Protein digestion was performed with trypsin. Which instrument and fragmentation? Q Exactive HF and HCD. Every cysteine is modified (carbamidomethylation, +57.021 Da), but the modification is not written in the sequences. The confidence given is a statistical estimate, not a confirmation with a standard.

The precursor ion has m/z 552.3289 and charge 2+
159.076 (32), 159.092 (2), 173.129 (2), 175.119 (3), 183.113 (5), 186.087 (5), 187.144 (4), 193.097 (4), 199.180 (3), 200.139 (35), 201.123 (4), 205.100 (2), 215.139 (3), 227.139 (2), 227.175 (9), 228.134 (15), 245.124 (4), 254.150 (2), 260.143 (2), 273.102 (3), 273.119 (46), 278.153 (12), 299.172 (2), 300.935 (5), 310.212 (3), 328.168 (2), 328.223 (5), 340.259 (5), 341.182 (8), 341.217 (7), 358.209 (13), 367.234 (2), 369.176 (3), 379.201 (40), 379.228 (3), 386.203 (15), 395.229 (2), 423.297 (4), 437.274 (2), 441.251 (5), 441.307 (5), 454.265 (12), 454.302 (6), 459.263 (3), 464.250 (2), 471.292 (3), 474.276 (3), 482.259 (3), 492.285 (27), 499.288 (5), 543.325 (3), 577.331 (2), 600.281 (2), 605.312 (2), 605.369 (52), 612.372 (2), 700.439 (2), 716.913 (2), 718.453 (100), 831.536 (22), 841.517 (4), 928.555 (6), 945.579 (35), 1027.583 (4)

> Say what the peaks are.
159.076 is b2+, 186.087 is internal AN, 187.144 is internal IT-CO, 199.180 is internal IL-CO, 200.139 is internal NI-CO, 215.139 is internal IT, 227.175 is internal IL, 228.134 is internal NI, 245.124 is a3+, 260.143 is y2-H2O+, 273.119 is b3+, 278.153 is y2+, 299.172 is internal ANI, 310.212 is internal LIT-H2O, 328.223 is internal LIT, 340.259 is internal ILL, 341.217 is internal NIL, 358.209 is a4+, 369.176 is b4-NH3+, 379.201 is y3+, 386.203 is b4+, 441.307 is internal LLIT, 454.302 is internal NILL, 459.263 is internal LITM, 471.292 is a5+, 474.276 is y4-H2O+, 482.259 is b5-NH3+, 492.285 is y4+, 499.288 is b5+, 543.325 is prec-H2O++, 605.369 is y5+, 612.372 is b6+, 700.439 is y6-H2O+, 718.453 is y6+, 831.536 is y7+, 928.555 is y8-NH3+, 945.579 is y8+

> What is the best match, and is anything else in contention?
SANILLITMK, high, 99%

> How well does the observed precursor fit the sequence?
Calculated m/z: 552.3283; error: +1.1 ppm.

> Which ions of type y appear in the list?
y2, y3, y4, y5, y6, y7 and y8.

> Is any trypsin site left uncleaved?
None.